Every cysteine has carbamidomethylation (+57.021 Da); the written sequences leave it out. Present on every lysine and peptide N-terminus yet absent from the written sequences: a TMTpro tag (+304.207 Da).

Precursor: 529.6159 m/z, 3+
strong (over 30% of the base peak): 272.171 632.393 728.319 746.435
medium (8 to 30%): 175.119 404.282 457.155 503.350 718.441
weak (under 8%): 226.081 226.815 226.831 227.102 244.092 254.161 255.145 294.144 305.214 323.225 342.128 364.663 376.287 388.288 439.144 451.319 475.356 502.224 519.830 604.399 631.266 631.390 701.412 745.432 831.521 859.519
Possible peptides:
- VVENIPEDDPR: 0.99
Precursor mass error: -0.9 ppm
Matched intensity: 95%
Source protein: Putative K(+)-stimulated pyrophosphate-energized sodium pump (ppa, Q6MMC1)
Position in protein: 195-205
Organism: Bdellovibrio bacteriovorus
Neutral mass: 1585.826 Da
Residues whose order the peaks leave open: none
Fragment ions: 175.119 y1 | 272.171 y2 | 502.224 y4 | 631.266 y5 | 728.319 y6 | 364.663 y6(2+) | 404.282 b1 | 503.350 b2 | 632.393 b3 | 746.435 b4 | 859.519 b5 | 254.161 y2-H2O | 255.145 y2-NH3 | 376.287 a1 | 475.356 a2 | 604.399 a3 | 718.441 a4 | 831.521 a5 | 226.081 internal EN-H2O | 227.102 internal PE | 244.092 internal EN | 342.128 internal PED | 457.155 internal PEDD | 305.214 intact tag

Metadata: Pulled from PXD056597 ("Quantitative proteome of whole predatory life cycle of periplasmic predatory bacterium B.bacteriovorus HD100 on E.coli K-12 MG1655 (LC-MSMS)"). Sample origin: Bdellovibrio bacteriovorus HD100. Protease used: trypsin. The instrument in this experiment was Orbitrap Fusion Lumos.